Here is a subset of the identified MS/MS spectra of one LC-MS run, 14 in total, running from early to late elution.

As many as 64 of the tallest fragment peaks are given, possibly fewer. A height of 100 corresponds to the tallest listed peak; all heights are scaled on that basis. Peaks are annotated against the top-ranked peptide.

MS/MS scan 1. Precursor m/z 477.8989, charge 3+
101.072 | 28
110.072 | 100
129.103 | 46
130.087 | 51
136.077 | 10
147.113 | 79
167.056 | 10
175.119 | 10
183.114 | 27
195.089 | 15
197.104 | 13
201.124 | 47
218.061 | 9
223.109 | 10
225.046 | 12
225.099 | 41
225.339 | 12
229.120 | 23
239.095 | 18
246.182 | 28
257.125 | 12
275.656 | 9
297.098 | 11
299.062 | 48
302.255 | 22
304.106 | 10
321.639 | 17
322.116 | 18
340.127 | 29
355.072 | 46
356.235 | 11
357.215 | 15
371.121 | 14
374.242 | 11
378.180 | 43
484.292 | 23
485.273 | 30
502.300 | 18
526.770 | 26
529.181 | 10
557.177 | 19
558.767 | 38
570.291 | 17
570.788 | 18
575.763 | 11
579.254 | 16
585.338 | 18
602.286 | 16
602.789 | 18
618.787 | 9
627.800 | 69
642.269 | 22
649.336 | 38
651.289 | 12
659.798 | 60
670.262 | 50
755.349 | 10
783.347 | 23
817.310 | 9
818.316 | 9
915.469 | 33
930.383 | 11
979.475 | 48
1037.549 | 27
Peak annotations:
* 147.113 = y1 +K
* 246.182 = y2 +V
* 374.242 = y3 +Q
* 502.300 = y4 +Q
* 649.336 = y5 +M[Oxidation]
* 979.475 = y8 +GC[Carbamidomethyl]I
* 558.767 = y9^2 +H
* 602.286 = y10^2 +S
* 659.798 = y11^2 +D
* 229.120 = b2 +LD
* 670.262 = b6
* 783.347 = b7 +I
* 930.383 = b8 +M[Oxidation]
* 129.103 = y1-H2O
* 130.087 = y1-NH3
* 357.215 = y3-NH3
* 484.292 = y4-H2O
* 485.273 = y4-NH3
* 585.338 = y5-CH4SO
* 915.469 = y8-CH4SO
* 526.770 = y9-CH4SO^2
* 570.291 = y10-CH4SO^2
* 627.800 = y11-CH4SO^2
* 651.289 = y11-NH3^2
* 201.124 = a2
* 642.269 = a6
* 755.349 = a7
* 195.089 = int HG
* 197.104 = int SH-CO
* 218.061 = int GC[Carbamidomethyl]
* 225.099 = int SH
* 257.125 = int QQ
* 322.116 = int DSH-H2O
* 340.127 = int DSH
* 101.072 = immonium Q
* 110.072 = immonium H
* 570.788 = y10-CH4SO^2+i
* 602.789 = y10^2+i
Candidates, best first:
#1 LDSHGC[Carbamidomethyl]IM[Oxidation]QQVK | high

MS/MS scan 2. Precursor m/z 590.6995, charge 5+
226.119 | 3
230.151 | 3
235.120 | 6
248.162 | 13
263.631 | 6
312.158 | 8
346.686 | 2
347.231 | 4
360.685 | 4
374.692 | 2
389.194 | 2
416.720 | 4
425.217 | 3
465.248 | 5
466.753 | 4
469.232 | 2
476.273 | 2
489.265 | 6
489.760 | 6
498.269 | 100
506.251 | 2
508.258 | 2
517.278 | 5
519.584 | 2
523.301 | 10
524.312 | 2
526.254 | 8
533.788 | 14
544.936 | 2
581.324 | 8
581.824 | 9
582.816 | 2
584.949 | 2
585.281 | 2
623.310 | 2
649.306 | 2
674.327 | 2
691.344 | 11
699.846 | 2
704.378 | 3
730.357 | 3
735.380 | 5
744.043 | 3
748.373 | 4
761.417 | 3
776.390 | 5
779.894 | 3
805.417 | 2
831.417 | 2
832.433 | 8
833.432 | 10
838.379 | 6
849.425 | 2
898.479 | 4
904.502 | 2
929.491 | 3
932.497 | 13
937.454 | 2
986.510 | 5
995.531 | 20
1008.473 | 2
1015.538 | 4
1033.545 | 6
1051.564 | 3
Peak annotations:
* 523.301 = y5
* 735.380 = y7 +PD
* 832.433 = y8 +P
* 416.720 = y8^2
* 929.491 = y9 +P
* 465.248 = y9^2
* 986.510 = y10 +G
* 744.043 = y22^3
* 776.390 = y23^3 +P
* 235.120 = b2 +HP
* 469.232 = b4 +PH
* 526.254 = b5 +G
* 263.631 = b5^2
* 623.310 = b6 +P
* 312.158 = b6^2
* 360.685 = b7^2 +P
* 544.936 = b16^3
* 674.327 = b20^3
* 533.788 = b11-H2O^2
* 389.194 = int PPHG
Candidates, best first:
#1 HPPHGPPPLGPC[Carbamidomethyl]PHGPPPHGPPPDGPPPR | fairly high

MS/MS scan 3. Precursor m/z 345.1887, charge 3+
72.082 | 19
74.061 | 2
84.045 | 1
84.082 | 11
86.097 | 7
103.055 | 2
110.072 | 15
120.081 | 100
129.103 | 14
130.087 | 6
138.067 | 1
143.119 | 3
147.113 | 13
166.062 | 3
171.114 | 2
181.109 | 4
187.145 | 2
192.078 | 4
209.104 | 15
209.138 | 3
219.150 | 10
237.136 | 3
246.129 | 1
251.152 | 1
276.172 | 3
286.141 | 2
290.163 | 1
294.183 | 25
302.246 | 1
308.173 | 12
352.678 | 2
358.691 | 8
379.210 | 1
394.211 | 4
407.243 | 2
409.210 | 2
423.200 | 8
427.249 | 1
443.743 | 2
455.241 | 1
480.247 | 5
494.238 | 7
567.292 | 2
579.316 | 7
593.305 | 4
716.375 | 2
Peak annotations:
* 147.113 = y1 +K
* 74.061 = y1^2
* 294.183 = y2 +F
* 409.210 = y3 +D
* 480.247 = y4 +A
* 579.316 = y5 +V
* 290.163 = y5^2
* 716.375 = y6 +H
* 358.691 = y6^2
* 394.211 = y7^2 +A
* 443.743 = y8^2 +V
* 455.241 = b4
* 129.103 = y1-H2O
* 130.087 = y1-NH3
* 276.172 = y2-H2O
* 219.150 = a2
* 427.249 = a4
* 143.119 = int VA-CO
* 171.114 = int VA
* 181.109 = int AH-CO
* 209.104 = int AH
* 209.138 = int HV-CO
* 237.136 = int HV
* 286.141 = int VAD
* 308.173 = int VAH
* 379.210 = int AHVA
* 407.243 = int VAHV
* 423.200 = int HVAD
* 72.082 = immonium V
* 84.082 = immonium K-NH3
* 110.072 = immonium H
* 120.081 = immonium F
Candidates, best first:
#1 FVAHVADFK | high

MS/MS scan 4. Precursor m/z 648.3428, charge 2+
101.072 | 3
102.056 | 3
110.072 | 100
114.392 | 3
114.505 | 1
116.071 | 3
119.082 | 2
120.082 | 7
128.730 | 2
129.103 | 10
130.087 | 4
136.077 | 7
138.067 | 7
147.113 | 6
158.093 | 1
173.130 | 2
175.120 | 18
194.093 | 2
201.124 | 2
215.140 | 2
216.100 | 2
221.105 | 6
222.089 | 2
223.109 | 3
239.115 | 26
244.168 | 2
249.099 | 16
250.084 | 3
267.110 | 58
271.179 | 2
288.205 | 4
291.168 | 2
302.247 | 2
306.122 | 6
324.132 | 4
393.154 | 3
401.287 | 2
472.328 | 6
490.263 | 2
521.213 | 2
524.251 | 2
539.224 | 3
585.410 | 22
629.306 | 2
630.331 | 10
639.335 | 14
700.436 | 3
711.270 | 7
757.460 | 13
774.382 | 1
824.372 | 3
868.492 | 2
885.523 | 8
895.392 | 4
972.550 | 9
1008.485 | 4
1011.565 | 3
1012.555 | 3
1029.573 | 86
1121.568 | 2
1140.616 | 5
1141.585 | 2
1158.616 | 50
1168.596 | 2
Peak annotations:
* 175.120 = y1 +R
* 288.205 = y2 +L
* 401.287 = y3 +L
* 472.328 = y4 +A
* 585.410 = y5 +I
* 700.436 = y6 +D
* 757.460 = y7 +G
* 885.523 = y8 +Q
* 972.550 = y9 +S
* 1029.573 = y10 +G
* 1158.616 = y11 +E
* 267.110 = b2 +HE
* 324.132 = b3 +G
* 539.224 = b5 +SQ
* 711.270 = b7 +GD
* 895.392 = b9 +IA
* 1008.485 = b10 +L
* 1121.568 = b11 +L
* 158.093 = y1-NH3
* 271.179 = y2-NH3
* 868.492 = y8-NH3
* 1011.565 = y10-H2O
* 1012.555 = y10-NH3
* 1140.616 = y11-H2O
* 1141.585 = y11-NH3
* 249.099 = b2-H2O
* 306.122 = b3-H2O
* 393.154 = b4-H2O
* 521.213 = b5-H2O
* 239.115 = a2
* 639.335 = p-H2O^2
* 216.100 = int SQ
* 101.072 = immonium Q
* 102.056 = immonium E
* 110.072 = immonium H
Candidates, best first:
#1 HEGSQGDIALLR | high

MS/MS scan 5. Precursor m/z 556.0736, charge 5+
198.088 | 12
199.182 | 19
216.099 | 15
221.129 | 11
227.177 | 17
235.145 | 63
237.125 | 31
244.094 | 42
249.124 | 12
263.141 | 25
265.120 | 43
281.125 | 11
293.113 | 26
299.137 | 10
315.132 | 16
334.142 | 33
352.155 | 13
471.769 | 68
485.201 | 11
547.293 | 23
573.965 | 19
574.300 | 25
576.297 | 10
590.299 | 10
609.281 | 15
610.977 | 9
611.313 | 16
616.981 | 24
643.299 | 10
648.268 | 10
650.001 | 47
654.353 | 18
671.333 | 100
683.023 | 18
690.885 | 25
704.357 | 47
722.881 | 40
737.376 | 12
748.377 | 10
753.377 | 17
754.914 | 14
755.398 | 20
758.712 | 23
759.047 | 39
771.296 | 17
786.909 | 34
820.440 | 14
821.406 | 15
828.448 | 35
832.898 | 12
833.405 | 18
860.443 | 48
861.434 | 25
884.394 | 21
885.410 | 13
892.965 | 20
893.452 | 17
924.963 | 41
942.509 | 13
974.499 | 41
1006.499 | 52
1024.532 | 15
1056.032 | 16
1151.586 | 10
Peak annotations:
* 820.440 = y7
* 1151.586 = y10 +PSF
* 576.297 = y10^2
* 654.353 = y11^2 +R
* 722.881 = y12^2 +H
* 786.909 = y13^2 +Q
* 860.443 = y14^2 +F
* 573.965 = y14^3
* 924.963 = y15^2 +E
* 616.981 = y15^3
* 1006.499 = y16^2 +Y
* 671.333 = y16^3
* 1056.032 = y17^2 +V
* 704.357 = y17^3
* 758.712 = y18^3 +Y
* 821.406 = y20^3 +ST
* 244.094 = b3 +DAG
* 315.132 = b4 +A
* 690.885 = y12-CH4SO^2
* 754.914 = y13-CH4SO^2
* 828.448 = y14-CH4SO^2
* 892.965 = y15-CH4SO^2
* 974.499 = y16-CH4SO^2
* 485.201 = b6-H2O
* 648.268 = b7-H2O
* 216.099 = a3
* 235.145 = int YV-CO
* 237.125 = int TY-CO
* 263.141 = int YV
* 265.120 = int TY
* 293.113 = int YE
* 334.142 = int SVM[Oxidation]
* 352.155 = int STY
* 574.300 = y14^3+i
* 759.047 = y18^3+i
Candidates, best first:
#1 DAGASTYVYEFQHRPSFSSVM[Oxidation]RPK | high

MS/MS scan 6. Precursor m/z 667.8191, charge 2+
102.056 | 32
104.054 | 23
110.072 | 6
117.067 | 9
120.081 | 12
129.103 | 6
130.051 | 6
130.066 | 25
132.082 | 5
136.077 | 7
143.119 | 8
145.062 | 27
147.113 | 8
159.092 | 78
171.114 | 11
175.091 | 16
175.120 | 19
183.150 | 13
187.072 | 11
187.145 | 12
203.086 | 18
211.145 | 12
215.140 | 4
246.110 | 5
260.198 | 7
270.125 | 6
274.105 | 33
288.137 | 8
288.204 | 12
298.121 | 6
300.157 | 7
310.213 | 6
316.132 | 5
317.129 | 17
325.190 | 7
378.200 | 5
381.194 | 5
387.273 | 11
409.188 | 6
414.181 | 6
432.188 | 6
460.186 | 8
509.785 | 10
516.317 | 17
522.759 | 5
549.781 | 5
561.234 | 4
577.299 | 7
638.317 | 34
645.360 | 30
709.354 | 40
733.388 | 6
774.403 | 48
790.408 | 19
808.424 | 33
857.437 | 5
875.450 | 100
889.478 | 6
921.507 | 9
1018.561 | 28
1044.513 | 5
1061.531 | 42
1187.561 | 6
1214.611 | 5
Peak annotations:
* 175.120 = y1 +R
* 288.204 = y2 +L
* 387.273 = y3 +V
* 516.317 = y4 +E
* 645.360 = y5 +E
* 774.403 = y6 +E
* 875.450 = y7 +T
* 1061.531 = y8 +W
* 145.062 = b2 +SG
* 274.105 = b3 +E
* 460.186 = b4 +W
* 561.234 = b5 +T
* 857.437 = y7-H2O
* 1044.513 = y8-NH3
* 522.759 = y8-NH3^2
* 117.067 = a2
* 246.110 = a3
* 432.188 = a4
* 187.072 = int GE
* 270.125 = int WT-H2O
* 288.137 = int WT
* 298.121 = int EW-H2O
* 316.132 = int EW
* 102.056 = immonium E
* 159.092 = immonium W
Candidates, best first:
#1 SGEWTEEEVLR | high

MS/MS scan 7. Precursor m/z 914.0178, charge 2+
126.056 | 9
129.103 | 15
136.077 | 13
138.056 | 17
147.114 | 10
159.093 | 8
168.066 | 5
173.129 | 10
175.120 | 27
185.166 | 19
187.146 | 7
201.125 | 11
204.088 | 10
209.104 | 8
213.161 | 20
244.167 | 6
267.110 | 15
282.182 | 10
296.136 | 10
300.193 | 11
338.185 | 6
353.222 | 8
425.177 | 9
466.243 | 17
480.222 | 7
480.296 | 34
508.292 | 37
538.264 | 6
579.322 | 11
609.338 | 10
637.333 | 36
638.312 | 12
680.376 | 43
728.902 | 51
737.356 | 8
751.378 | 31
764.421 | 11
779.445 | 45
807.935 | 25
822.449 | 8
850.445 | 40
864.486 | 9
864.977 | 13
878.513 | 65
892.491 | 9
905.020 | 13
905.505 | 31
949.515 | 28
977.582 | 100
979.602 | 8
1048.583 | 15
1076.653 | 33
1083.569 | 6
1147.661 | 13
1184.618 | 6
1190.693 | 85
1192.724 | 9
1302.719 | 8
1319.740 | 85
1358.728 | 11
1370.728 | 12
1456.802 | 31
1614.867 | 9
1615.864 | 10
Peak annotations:
* 175.120 = y1 +R
* 338.185 = y2 +Y
* 466.243 = y3 +Q
* 579.322 = y4 +I
* 680.376 = y5 +T
* 779.445 = y6 +V
* 878.513 = y7 +V
* 977.582 = y8 +V
* 1076.653 = y9 +V
* 1190.693 = y10 +N
* 1319.740 = y11 +E
* 1456.802 = y12 +H
* 728.902 = y12^2
* 764.421 = y13^2 +A
* 1614.867 = y14 +S
* 807.935 = y14^2
* 864.486 = y15^2 +L
* 213.161 = b2 +VL
* 300.193 = b3 +S
* 508.292 = b5 +AH
* 637.333 = b6 +E
* 751.378 = b7 +N
* 850.445 = b8 +V
* 949.515 = b9 +V
* 1048.583 = b10 +V
* 1147.661 = b11 +V
* 1302.719 = y11-NH3
* 282.182 = b3-H2O
* 353.222 = b4-H2O
* 185.166 = a2
* 480.296 = a5
* 609.338 = a6
* 822.449 = a8
* 905.505 = p-NH3^2
* 173.129 = int LS-CO
* 201.125 = int LS
* 209.104 = int AH
* 267.110 = int HE
* 296.136 = int SAH
* 425.177 = int SAHE
* 480.222 = int HENV
* 136.077 = immonium Y
* 1615.864 = y14+i
Candidates, best first:
#1 VLSAHENVVVVTIQYR | high

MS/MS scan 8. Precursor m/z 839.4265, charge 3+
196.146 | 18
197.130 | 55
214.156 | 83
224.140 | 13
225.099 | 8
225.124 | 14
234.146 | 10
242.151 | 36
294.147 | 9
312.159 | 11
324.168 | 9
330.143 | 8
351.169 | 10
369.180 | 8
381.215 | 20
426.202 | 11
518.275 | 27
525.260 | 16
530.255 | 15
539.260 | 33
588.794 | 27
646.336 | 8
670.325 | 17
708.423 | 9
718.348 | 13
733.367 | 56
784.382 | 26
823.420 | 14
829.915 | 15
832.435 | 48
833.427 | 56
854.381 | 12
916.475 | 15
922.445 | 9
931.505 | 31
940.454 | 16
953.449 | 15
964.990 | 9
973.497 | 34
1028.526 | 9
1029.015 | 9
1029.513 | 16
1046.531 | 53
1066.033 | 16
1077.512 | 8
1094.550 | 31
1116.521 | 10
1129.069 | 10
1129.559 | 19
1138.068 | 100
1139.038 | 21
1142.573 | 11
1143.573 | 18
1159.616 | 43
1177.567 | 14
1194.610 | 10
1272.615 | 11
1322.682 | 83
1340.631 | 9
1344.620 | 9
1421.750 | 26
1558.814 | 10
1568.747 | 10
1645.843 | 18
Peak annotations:
* 234.146 = y2 +SK
* 381.215 = y3 +F
* 518.275 = y4 +H
* 646.336 = y5 +Q
* 733.367 = y6 +S
* 832.435 = y7 +V
* 931.505 = y8 +V
* 1046.531 = y9 +D
* 1159.616 = y10 +L
* 1322.682 = y11 +Y
* 1421.750 = y12 +V
* 1558.814 = y13 +H
* 1645.843 = y14 +S
* 823.420 = y14^2
* 916.475 = y16^2 +SV
* 973.497 = y17^2 +N
* 1066.033 = y19^2 +GQ
* 1094.550 = y20^2 +G
* 1138.068 = y21^2 +S
* 242.151 = b2 +QL
* 1028.526 = y9-H2O
* 1029.513 = y9-NH3
* 964.990 = y17-NH3^2
* 1029.015 = y18-NH3^2
* 1129.069 = y21-H2O^2
* 1129.559 = y21-NH3^2
* 224.140 = b2-H2O
* 225.124 = b2-NH3
* 312.159 = b3-NH3
* 369.180 = b4-NH3
* 426.202 = b5-NH3
* 940.454 = b10-H2O
* 1077.512 = b11-H2O
* 539.260 = b11-H2O^2
* 1177.567 = b12-NH3
* 588.794 = b12-H2O^2
* 1340.631 = b13-NH3
* 670.325 = b13-H2O^2
* 1568.747 = b15-NH3
* 784.382 = b15-H2O^2
* 214.156 = a2
* 833.427 = p-H2O^3
* 225.099 = int SH
* 324.168 = int VSH
* 330.143 = int QNS
Candidates, best first:
#1 QLSGGQNSVSHVYLDVVSQHFSK | high

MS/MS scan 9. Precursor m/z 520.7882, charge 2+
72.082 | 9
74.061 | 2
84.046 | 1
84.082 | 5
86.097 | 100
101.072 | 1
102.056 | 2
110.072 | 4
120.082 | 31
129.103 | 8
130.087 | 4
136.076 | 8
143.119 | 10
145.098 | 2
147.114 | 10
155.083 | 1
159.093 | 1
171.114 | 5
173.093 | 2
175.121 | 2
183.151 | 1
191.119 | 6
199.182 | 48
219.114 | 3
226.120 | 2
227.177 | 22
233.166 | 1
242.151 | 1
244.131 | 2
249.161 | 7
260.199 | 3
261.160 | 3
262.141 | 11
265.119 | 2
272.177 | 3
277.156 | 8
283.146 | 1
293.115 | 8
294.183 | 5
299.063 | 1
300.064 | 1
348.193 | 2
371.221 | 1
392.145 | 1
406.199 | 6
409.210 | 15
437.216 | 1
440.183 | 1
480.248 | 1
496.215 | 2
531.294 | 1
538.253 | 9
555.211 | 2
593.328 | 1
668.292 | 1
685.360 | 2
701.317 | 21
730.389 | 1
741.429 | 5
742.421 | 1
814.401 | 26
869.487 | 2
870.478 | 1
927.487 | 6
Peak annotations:
* 147.114 = y1 +K
* 262.141 = y2 +D
* 409.210 = y3 +F
* 701.317 = y5 +EY
* 814.401 = y6 +L
* 927.487 = y7 +L
* 227.177 = b2 +IL
* 129.103 = y1-H2O
* 130.087 = y1-NH3
* 244.131 = y2-H2O
* 199.182 = a2
* 265.119 = int EY-CO
* 293.115 = int EY
* 406.199 = int LEY
* 440.183 = int EYF
* 555.211 = int EYFD
* 84.046 = immonium E-H2O
* 84.082 = immonium K-NH3
* 86.097 = immonium L/I
* 102.056 = immonium E
* 120.082 = immonium F
* 136.076 = immonium Y
Candidates, best first:
#1 ILLEYFDK | fairly high

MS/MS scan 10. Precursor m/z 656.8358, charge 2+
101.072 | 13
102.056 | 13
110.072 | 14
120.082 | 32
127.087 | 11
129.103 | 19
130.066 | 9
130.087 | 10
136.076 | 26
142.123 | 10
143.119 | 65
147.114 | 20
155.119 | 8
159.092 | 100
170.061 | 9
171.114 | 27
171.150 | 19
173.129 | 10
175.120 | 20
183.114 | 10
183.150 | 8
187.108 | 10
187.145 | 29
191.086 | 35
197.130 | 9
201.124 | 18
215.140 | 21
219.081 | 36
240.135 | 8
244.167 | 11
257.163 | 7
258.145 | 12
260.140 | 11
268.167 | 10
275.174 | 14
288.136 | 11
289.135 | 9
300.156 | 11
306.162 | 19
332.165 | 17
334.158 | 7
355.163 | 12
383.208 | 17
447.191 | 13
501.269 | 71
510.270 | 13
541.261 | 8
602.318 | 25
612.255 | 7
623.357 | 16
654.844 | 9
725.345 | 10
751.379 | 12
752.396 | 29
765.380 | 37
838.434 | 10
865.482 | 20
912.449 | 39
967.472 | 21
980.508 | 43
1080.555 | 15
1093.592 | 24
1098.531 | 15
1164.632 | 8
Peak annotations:
* 147.114 = y1 +K
* 275.174 = y2 +Q
* 501.269 = y4 +PE
* 602.318 = y5 +T
* 765.380 = y6 +Y
* 912.449 = y7 +F
* 1098.531 = y8 +W
* 215.140 = b2 +LT
* 129.103 = y1-H2O
* 130.087 = y1-NH3
* 257.163 = y2-H2O
* 258.145 = y2-NH3
* 541.261 = y8-NH3^2
* 197.130 = b2-H2O
* 383.208 = b3-H2O
* 187.145 = a2
* 355.163 = int PEQ
* 101.072 = immonium Q
* 102.056 = immonium E
* 120.082 = immonium F
* 136.076 = immonium Y
* 159.092 = immonium W
Candidates, best first:
#1 LTWFYTPEQK | high
Probably co-isolated: M[Oxidation]ALDIEIATYR (2+, m/z 656.34): y1 175.120, b2 219.081, b3 332.165, b4 447.191, y4 510.270, y5 623.357, y6 752.396, y7 865.482, y8 980.508, y9 1093.592, y10 1164.632

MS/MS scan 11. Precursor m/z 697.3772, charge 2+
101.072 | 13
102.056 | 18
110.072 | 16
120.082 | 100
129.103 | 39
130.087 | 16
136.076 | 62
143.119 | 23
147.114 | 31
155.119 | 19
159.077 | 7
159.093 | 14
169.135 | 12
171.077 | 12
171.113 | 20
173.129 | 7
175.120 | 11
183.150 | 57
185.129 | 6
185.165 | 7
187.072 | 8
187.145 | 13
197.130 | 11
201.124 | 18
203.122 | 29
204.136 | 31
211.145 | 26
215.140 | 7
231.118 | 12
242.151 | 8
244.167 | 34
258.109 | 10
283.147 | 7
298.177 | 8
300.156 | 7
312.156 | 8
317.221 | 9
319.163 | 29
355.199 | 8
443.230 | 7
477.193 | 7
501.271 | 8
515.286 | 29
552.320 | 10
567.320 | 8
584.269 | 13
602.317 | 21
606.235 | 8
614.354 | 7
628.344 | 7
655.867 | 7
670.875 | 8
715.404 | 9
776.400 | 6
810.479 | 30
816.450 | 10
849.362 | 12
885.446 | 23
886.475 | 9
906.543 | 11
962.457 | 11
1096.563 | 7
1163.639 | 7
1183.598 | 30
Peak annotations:
* 147.114 = y1 +K
* 204.136 = y2 +G
* 317.221 = y3 +I
* 906.543 = y8
* 1163.639 = y10 +EQ
* 231.118 = b2 +VM
* 129.103 = y1-H2O
* 130.087 = y1-NH3
* 203.122 = a2
* 101.072 = immonium Q
* 102.056 = immonium E
* 120.082 = immonium F
Candidates, best first:
#1 VMEQTFDLLIGK | fairly high

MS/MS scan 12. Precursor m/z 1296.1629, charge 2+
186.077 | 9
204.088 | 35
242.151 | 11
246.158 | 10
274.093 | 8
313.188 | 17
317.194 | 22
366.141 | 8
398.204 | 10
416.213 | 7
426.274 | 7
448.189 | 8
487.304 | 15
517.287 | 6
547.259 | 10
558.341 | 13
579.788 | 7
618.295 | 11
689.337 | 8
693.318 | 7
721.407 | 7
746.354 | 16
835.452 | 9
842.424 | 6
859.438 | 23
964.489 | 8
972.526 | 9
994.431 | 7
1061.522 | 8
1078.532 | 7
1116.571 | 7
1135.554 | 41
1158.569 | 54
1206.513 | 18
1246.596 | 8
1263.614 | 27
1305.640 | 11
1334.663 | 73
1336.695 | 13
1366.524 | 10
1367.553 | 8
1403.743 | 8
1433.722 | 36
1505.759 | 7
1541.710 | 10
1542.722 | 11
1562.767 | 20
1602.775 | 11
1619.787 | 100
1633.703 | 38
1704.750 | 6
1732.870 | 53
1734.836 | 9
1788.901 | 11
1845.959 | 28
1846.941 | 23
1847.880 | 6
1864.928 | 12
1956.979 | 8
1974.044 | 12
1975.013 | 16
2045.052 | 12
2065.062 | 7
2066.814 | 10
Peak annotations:
* 246.158 = y2 +AR
* 317.194 = y3 +A
* 487.304 = y5 +GI
* 558.341 = y6 +A
* 721.407 = y7 +Y
* 835.452 = y8 +N
* 964.489 = y9 +E
* 1078.532 = y10 +N
* 1135.554 = y11 +G
* 1263.614 = y12 +Q
* 1334.663 = y13 +A
* 1433.722 = y14 +V
* 1562.767 = y15 +E
* 1619.787 = y16 +G
* 1732.870 = y17 +L
* 1845.959 = y18 +L
* 2045.052 = y20 +AQ
* 416.213 = b5
* 547.259 = b6 +M
* 618.295 = b7 +A
* 746.354 = b8 +Q
* 859.438 = b9 +L
* 972.526 = b10 +L
* 1246.596 = y12-NH3
* 1602.775 = y16-NH3
* 1956.979 = y19-NH3
* 398.204 = b5-H2O
* 242.151 = int QL
* 313.188 = int AQL
* 426.274 = int AQLL
Candidates, best first:
#1 AVSSAMAQLLGEVAQGNENYAGIAAR | fairly high

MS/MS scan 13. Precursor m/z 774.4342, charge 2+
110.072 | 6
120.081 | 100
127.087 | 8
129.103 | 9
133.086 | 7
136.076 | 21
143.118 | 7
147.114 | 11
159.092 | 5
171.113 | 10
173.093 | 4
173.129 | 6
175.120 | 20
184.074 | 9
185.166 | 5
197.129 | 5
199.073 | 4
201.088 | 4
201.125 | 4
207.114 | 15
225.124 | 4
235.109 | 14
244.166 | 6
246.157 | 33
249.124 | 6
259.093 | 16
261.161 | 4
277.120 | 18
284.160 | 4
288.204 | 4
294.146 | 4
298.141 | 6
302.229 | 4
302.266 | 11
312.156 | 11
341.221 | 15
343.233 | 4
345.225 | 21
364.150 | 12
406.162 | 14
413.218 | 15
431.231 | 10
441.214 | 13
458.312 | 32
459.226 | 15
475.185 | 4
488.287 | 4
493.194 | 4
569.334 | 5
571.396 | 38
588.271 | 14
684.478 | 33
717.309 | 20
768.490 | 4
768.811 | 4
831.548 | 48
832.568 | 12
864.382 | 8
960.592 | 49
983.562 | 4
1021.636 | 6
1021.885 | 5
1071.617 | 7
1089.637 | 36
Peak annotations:
* 175.120 = y1 +R
* 246.157 = y2 +A
* 345.225 = y3 +V
* 458.312 = y4 +L
* 571.396 = y5 +I
* 684.478 = y6 +I
* 831.548 = y7 +F
* 960.592 = y8 +E
* 1089.637 = y9 +E
* 225.124 = b2 +[Gln->pyro-Glu]-QL
* 312.156 = b3 +S
* 459.226 = b4 +F
* 588.271 = b5 +E
* 717.309 = b6 +E
* 864.382 = b7 +F
* 1071.617 = y9-H2O
* 207.114 = b2-H2O
* 294.146 = b3-H2O
* 441.214 = b4-H2O
* 197.129 = a2
* 284.160 = a3
* 431.231 = a4
* 143.118 = int VA-CO
* 171.113 = int VA
* 173.129 = int LS-CO
* 201.125 = int LS
* 235.109 = int SF
* 249.124 = int FE-CO
* 259.093 = int EE
* 261.161 = int FI
* 277.120 = int FE
* 364.150 = int SFE
* 406.162 = int FEE
* 493.194 = int SFEE
* 120.081 = immonium F
Candidates, best first:
#1 [Gln->pyro-Glu]-QLSFEEFIILVAR | high

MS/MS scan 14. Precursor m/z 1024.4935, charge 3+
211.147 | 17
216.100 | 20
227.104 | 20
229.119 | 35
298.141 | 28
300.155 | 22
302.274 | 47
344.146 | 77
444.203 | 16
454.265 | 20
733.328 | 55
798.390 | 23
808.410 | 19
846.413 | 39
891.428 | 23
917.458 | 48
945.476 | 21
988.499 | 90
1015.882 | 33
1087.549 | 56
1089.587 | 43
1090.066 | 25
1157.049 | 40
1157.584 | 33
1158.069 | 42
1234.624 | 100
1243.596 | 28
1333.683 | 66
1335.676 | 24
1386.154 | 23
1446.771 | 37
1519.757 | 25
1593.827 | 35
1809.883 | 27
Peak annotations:
* 444.203 = y3 +C[Carbamidomethyl]HK
* 733.328 = y6 +TST
* 846.413 = y7 +L
* 917.458 = y8 +A
* 988.499 = y9 +A
* 1087.549 = y10 +V
* 1234.624 = y11 +F
* 1333.683 = y12 +V
* 1446.771 = y13 +I
* 1593.827 = y14 +F
* 1243.596 = y22^2
* 229.119 = b2 +DL
* 344.146 = b3 +D
* 300.155 = int LDA
Candidates, best first:
#1 DLDANGDAEVDFSEFIVFVAALTSTC[Carbamidomethyl]HK | fairly high

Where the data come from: In terms of species, the sample is from Equus caballus. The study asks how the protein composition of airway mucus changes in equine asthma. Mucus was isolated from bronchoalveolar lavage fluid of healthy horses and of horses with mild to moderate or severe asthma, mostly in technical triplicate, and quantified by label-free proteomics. Sample details: material: airway mucus from bronchoalveolar lavage fluid; extract: Alcian Blue precipitated mucus pellet, FASP tryptic digest. Proteolysis: trypsin. The spectra come from Q Exactive HF, and fragmentation was by HCD.